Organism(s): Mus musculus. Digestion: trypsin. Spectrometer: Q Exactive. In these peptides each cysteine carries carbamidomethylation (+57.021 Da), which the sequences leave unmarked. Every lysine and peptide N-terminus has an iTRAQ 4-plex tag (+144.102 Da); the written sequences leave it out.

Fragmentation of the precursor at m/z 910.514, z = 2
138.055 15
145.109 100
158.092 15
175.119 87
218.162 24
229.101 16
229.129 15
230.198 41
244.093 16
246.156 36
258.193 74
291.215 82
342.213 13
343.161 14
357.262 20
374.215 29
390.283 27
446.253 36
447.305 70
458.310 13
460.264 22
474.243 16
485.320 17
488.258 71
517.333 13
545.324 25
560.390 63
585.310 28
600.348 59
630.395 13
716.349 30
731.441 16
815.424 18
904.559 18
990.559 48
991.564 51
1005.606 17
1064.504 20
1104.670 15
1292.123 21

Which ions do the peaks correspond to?
whole tag at 145.11, a1+ at 218.16, internal PM at 229.10, b1+ at 246.16, y1+ at 291.22, b2+ at 374.22, y2+ at 390.28, y3+ at 447.31, a3+ at 460.26, b3+ at 488.26, y4+ at 560.39, b4+ at 585.31, b5+ at 716.35, b6+ at 815.42, y8+ at 904.56, y9+ at 1005.61, y10+ at 1104.67

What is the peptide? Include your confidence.
TQNPMVTGTSVLGVK
Confidence in the match: near certain

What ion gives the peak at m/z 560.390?
Assignment for m/z 560.390: y4+, i.e. the last 4 residues (LGVK), charge 1+.